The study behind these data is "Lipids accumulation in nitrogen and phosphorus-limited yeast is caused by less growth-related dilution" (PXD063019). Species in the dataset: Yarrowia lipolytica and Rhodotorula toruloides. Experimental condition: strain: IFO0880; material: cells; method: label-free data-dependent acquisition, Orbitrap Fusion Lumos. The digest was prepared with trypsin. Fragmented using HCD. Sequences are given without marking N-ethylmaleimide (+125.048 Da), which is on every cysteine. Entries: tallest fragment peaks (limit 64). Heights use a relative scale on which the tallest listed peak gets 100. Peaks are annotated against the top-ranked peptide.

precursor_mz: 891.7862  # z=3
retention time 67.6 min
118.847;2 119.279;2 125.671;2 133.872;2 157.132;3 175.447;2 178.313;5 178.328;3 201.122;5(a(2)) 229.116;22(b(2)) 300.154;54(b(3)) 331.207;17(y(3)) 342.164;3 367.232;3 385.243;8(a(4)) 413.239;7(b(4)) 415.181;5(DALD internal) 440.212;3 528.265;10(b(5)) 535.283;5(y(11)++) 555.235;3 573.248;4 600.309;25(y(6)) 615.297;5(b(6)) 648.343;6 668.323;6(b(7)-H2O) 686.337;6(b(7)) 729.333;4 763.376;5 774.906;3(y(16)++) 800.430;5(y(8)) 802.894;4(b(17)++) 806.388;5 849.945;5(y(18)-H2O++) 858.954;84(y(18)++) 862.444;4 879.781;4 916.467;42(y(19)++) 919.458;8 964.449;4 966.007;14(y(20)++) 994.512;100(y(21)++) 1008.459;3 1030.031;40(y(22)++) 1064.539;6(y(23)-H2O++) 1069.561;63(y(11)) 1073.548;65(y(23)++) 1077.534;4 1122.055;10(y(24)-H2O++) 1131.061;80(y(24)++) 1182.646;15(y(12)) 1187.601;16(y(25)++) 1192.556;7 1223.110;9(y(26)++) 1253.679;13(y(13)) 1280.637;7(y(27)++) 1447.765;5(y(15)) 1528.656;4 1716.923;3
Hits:
#1 LDALDSAGVDPATGHALPTASIPGDGVR - 0.99
Share of listed intensity explained: 89% | Bond coverage: 18 of 27 | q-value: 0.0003 | Taxon: Rhodotorula toruloides